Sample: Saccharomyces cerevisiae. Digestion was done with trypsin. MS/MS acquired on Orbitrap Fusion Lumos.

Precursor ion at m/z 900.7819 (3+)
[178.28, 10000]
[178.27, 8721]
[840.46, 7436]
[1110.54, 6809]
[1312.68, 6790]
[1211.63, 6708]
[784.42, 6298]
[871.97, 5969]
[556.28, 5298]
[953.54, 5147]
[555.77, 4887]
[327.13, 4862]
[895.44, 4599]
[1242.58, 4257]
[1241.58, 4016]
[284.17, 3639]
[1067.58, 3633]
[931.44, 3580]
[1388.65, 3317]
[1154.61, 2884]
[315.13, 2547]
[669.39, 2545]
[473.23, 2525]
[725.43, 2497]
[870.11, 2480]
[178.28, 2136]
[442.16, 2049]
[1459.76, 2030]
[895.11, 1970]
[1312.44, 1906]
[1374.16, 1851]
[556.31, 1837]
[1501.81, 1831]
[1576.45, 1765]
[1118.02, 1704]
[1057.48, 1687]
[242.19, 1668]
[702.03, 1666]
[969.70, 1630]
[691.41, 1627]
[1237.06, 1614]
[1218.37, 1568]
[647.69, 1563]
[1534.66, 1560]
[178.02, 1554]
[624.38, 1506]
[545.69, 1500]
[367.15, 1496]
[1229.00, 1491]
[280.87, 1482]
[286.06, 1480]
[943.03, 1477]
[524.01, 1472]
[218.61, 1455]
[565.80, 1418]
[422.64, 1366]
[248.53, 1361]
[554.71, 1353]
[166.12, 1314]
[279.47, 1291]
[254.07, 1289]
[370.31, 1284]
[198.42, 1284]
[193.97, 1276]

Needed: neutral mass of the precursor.
The value is 2699.324 Da, the product of (m/z − 1.00728) and 3.

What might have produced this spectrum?
KIGQEIDPNDMFTGSNIDTLNIHK - confident, 99%

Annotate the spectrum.
840.46 = y7, 1110.54 = b10, 1312.68 = y12, 1211.63 = y11, 784.42 = b7, 556.28 = b10²⁺ iso1, 953.54 = y8, 555.77 = b10²⁺, 327.13 = int(DPN), 895.44 = parent-NH3³⁺ iso1, 1242.58 = b11 iso1, 1241.58 = b11, 284.17 = y2, 1067.58 = y9, 1388.65 = b12, 1154.61 = y10, 315.13 = int(GQE), 669.39 = b6, 725.43 = y6, 442.16 = int(DPND), 1459.76 = y13, 895.11 = parent-NH3³⁺, 556.31 = b5, 624.38 = y5

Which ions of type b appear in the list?
b5, b6, b7, b10, b11 and b12.

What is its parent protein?
ATP-dependent DNA helicase CHL1 (CHL1, P22516), residues 461 to 484.

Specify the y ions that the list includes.
y2, y5, y6, y7, y8, y9, y10, y11, y12 and y13.

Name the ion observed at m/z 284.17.
The signal at m/z 284.17 corresponds to y2, namely the last 2 residues (HK), charge 1+.